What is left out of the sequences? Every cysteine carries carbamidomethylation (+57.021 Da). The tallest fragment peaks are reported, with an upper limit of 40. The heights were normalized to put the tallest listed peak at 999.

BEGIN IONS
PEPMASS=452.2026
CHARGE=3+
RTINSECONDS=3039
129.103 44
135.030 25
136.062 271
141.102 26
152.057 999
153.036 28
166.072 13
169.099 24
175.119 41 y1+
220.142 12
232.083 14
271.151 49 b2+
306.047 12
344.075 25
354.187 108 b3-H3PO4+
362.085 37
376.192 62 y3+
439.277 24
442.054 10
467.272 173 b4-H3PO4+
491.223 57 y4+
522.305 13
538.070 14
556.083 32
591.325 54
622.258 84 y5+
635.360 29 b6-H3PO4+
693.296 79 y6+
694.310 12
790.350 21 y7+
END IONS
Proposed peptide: RNT(ph)LPAMDNSR
Match probability: 0.99
Calculated mass: 1353.5860 Da
Intensity explained: 29%
Bonds covered: 7 of 10
Source protein: GRB2-associated-binding protein 2 (GAB2, Q9UQC2)
Position in protein: 389-399
Order not shown by the fragments: R1-N2, T3-L4, N9-S10

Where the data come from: The sample is from Homo sapiens. The sample: strain: Nalm-6; material: leukaemia cells isolated from co-culture; health: acute lymphoblastic leukaemia; medium: RPMI 1640 with 10% FBS; extract: phosphopeptides (TiO2 enrichment). The sample was digested using trypsin. MS/MS acquired on Q Exactive.